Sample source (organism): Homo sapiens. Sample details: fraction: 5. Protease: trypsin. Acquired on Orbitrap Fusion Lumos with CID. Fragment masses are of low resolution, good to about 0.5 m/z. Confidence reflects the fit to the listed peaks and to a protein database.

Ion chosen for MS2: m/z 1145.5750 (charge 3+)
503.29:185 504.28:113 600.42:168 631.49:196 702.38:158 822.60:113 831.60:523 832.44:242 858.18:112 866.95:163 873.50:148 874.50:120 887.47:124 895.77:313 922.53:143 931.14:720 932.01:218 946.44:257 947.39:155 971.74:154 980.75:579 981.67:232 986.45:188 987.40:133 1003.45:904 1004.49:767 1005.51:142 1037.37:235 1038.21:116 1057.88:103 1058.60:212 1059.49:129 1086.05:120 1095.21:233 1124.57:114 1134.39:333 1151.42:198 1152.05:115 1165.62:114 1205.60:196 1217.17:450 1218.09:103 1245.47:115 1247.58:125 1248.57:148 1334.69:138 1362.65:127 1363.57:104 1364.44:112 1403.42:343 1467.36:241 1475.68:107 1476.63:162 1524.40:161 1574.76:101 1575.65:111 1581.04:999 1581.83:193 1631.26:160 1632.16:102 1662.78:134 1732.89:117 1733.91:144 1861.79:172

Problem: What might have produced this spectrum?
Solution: [+229.1629]-GLSISGEGGAFEQQAAGAVLDLMGDEAQNLTR (0.99)

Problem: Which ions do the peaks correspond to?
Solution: 1003.45 (y(9)), 931.14 (b(18)++), 980.75 (b(19)++), 831.60 (y(7) or b(15)++), 1134.39 (y(10)), 895.77 (b(17)++), 946.44 (y(8)), 1037.37 (b(20)++), 1058.60 (b(10)), 1151.42 (b(22)++), 631.49 (y(5)), 1205.60 (b(11)), 986.45 (y(9)-NH3), 503.29 (y(4)), 600.42 (b(4)), 866.95 (b(16)++), 1631.26 (b(31)++), 702.38 (y(6)), 947.39 (y(8) isotope), 971.74 (b(19)-H2O++), 873.50 (b(7)), 1733.91 (b(16) isotope), 1334.69 (b(12)), 987.40 (y(9)-NH3 isotope), 1059.49 (b(10) isotope), 1362.65 (y(12)), 1247.58 (y(11)), 887.47 (y(17)++), 1732.89 (b(16)), 1245.47 (b(24)++), 1575.65 (y(14) isotope), 1475.68 (y(13)), 1363.57 (y(12) isotope), 1574.76 (y(14))

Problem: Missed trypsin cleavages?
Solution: None present.

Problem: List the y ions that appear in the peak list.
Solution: y4, y5, y6, y8, y9, y10, y11, y12, y13, y14 and y17.